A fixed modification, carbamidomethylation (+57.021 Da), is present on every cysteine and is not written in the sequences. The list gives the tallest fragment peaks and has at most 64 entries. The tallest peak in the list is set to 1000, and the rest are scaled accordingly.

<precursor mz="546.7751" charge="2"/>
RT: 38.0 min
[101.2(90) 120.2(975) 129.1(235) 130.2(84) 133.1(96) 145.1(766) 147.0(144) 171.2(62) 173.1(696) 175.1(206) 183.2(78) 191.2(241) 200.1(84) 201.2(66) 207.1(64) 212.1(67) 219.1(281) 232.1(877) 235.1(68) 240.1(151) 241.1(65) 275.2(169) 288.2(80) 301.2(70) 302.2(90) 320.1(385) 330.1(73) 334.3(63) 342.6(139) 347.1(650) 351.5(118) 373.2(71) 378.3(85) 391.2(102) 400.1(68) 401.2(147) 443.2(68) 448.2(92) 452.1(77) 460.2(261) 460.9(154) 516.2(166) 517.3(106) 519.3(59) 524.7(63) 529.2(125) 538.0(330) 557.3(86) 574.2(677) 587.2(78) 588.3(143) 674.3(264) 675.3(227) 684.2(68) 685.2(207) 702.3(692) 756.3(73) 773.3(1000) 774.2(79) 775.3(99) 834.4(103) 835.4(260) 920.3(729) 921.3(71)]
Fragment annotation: 175.1 y_1 +R | 232.1 y_2 +G | 347.1 y_3 +N[Deamidated] | 460.2 y_4 +L | 574.2 y_5 +N | 702.3 y_6 +Q | 773.3 y_7 +A | 920.3 y_8 +F | 460.9 y_8²⁺ | 173.1 b_2 +TA | 320.1 b_3 +F | 391.2 b_4 +A | 519.3 b_5 +Q | 330.1 y_3-NH3 | 443.2 y_4-NH3 | 557.3 y_5-NH3 | 684.2 y_6-H2O | 756.3 y_7-NH3 | 302.2 b_3-H2O | 373.2 b_4-H2O | 145.1 a_2 | 538.0 p-H2O²⁺ | 120.2 imm. F | 774.2 y_7 isotope | 921.3 y_8 isotope
Plausible peptides:
1) TAFAQNLN[Deamidated]GR	confident, 99%
Modifications: deamidation on N8; Chemical formula: C46H73N15O16; Theoretical neutral mass: 1091.5360 Da; Precursor error: -0.3 ppm; Matched intensity: 66%; Cleavages seen: 8 of 9; Organism: Salmonella phage; Observed mass: 1091.536 Da; Stretches of unproven order: T1-A2

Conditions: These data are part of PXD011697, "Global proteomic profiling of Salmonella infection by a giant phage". The biological material was derived from Salmonella phage SPN3US. Experimental condition: material: cells; medium: M9CA medium with glucose. Protease: trypsin. Source instrument: Orbitrap Fusion Lumos. Fragment masses are of low resolution, good to about 0.5 m/z.